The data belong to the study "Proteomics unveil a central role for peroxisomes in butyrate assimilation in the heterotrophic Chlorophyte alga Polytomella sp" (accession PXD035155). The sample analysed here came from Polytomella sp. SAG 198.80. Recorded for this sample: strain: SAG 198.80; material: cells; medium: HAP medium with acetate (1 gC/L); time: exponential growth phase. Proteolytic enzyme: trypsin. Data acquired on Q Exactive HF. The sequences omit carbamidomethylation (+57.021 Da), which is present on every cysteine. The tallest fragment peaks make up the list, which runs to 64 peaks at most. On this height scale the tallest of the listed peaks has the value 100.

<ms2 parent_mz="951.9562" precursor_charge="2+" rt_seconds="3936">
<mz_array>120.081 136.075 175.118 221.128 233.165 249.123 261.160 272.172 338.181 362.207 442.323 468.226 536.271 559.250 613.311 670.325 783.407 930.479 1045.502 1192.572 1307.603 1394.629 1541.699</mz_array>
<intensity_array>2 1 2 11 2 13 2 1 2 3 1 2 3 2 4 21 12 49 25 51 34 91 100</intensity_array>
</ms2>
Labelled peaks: 175.12 -> y(1) | 338.18 -> y(2) | 613.31 -> y(5) | 670.33 -> y(6) | 783.41 -> y(7) | 930.48 -> y(8) | 1045.50 -> y(9) | 1192.57 -> y(10) | 1307.60 -> y(11) | 1394.63 -> y(12) | 1541.70 -> y(13) | 249.12 -> b(2) | 362.21 -> b(3) | 468.23 -> y(3)-NH3 | 221.13 -> a(2) | 233.17 -> int FI-CO | 261.16 -> int FI | 120.08 -> Imm-F | 136.08 -> Imm-Y
Leading candidate: TFIFSDFDFLGGAFYR
Confidence in the match: 99%
Theoretical neutral mass: 1901.8988 Da | Precursor error: -0.5 ppm | Bond coverage: 12 of 15 | From protein: Tryptophan--tRNA ligase, cytoplasmic (PPAR00522_LOCUS8637, A0A7S0YEQ1) | Location: 162-177 | Residues whose order the peaks leave open: T1-F2, G12-F14